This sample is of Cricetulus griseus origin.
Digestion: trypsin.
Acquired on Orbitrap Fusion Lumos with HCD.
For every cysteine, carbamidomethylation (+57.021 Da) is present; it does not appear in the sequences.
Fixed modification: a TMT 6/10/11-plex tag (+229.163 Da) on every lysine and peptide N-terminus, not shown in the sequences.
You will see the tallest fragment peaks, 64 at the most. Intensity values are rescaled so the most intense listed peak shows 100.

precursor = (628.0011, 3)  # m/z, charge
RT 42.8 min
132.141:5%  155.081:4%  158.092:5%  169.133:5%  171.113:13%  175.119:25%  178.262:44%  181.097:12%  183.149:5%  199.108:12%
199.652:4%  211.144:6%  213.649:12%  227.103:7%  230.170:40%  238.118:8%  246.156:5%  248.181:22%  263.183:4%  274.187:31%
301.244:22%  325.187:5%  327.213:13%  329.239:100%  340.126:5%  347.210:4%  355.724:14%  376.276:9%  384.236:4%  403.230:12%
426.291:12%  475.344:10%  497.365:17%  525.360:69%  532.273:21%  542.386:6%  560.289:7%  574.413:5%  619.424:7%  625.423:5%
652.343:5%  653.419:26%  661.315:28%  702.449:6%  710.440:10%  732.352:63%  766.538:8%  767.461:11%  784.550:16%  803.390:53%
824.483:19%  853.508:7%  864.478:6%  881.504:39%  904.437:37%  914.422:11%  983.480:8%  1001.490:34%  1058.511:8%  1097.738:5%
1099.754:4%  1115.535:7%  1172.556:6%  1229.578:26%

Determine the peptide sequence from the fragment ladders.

The precursor m/z of 628.0011 at charge 3+ translates to a neutral mass of 1880.981 Da.

y ions in order from the C-terminus, measured from water plus a proton (19.018):
y1 175.119: +156.101 = R
y2 274.187: +99.068 = V
y3 403.230: +129.043 = E
y4 532.273: +129.043 = E
y5 661.315: +129.042 = E
y6 732.352: +71.037 = A
y7 803.390: +71.038 = A
y8 904.437: +101.047 = T
y9 1001.490: +97.053 = P
y10 1058.511: +57.021 = G
y11 1115.535: +57.024 = G
y12 1172.556: +57.021 = G
y13 1229.578: +57.022 = G
Spacing between the final y ion and MH+: 652.41 = an unread stretch

The b-ion series, read from the N-terminus, with a start of 1.007 (one proton):
b1 329.239: +328.232 = V with the terminal +229.16
b2 426.291: +97.052 = P
b3 525.360: +99.069 = V
b4 653.419: +128.059 = Q
b5 710.440: +57.021 = G
b6 767.461: +57.021 = G
b7 824.483: +57.022 = G
b8 881.504: +57.021 = G

Result: VPVQGGGGPTAAEEEVR, 1880.979 Da (calculated).

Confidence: 99%
What each peak is: internal GP (155.081); y1-NH3 (158.092); internal PT-CO (171.113); y1 (175.119); internal PT-H2O (181.097); internal PT (199.108); cleaved tag (230.170); y2 (274.187); a1 (301.244); internal PVQ (325.187); b1 (329.239); y3 (403.230); b2 (426.291); a3 (497.365); b3 (525.360); y4 (532.273); a4 (625.423); b4 (653.419); y5 (661.315); b5 (710.440); y6 (732.352); b6 (767.461); y7 (803.390); b7 (824.483); a8 (853.508); b8-NH3 (864.478); b8 (881.504); y8 (904.437); y9-H2O (983.480); y9 (1001.490); y10 (1058.511); y11 (1115.535); y12 (1172.556); y13 (1229.578)